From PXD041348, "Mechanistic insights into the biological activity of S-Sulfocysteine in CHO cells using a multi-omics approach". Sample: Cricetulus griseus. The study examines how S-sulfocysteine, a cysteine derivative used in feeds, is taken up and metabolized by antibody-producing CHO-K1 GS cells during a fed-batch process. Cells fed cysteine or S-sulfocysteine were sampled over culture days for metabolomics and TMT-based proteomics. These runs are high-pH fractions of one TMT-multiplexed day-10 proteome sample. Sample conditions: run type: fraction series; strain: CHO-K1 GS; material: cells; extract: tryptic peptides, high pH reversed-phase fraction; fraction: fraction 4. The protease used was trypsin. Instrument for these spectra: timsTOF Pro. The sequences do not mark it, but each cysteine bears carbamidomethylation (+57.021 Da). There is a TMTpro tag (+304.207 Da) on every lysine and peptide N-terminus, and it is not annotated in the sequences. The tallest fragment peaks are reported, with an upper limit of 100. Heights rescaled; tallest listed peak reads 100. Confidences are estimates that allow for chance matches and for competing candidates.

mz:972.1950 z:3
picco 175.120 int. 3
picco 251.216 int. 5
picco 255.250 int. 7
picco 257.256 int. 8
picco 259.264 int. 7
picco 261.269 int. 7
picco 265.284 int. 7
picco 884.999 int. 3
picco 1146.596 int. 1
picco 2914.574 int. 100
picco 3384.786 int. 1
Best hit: EMIQLPGTRPILDPSNFLGLQDR
Estimated confidence: toss-up, 60%
Observed mass: 2913.563 Da
Annotated peaks:
175.120: y1
884.999: b13^2
1146.596: y10
2914.574: precursor